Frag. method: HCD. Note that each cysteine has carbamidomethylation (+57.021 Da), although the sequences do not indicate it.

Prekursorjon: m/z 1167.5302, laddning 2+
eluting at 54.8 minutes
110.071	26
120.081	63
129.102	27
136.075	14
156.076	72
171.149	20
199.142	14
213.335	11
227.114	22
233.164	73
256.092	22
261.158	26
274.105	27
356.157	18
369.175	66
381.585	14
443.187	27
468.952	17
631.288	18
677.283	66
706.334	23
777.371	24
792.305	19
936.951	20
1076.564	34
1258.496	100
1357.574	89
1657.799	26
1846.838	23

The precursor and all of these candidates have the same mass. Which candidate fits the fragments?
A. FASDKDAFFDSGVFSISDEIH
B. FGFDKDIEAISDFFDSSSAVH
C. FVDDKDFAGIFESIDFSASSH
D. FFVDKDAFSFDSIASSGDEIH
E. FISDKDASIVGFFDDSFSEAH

Option: E; peptide: FISDKDASIVGFFDDSFSEAH. Looking at matched b and y ions, we get 1 for A, 1 for B, 2 for C, 1 for D and 13 for E.

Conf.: confident
What each peak is: 110.071: immonium H, 120.081: immonium F, 156.076: y1, 227.114: y2, 233.164: a2, 256.092: int. DAS-H2O, 261.158: b2, 274.105: int. DAS, 356.157: y3, 443.187: y4, 677.283: y6, 706.334: b6, 777.371: b7, 792.305: y7, 1076.564: b10, 1258.496: y11, 1357.574: y12, 1657.799: b15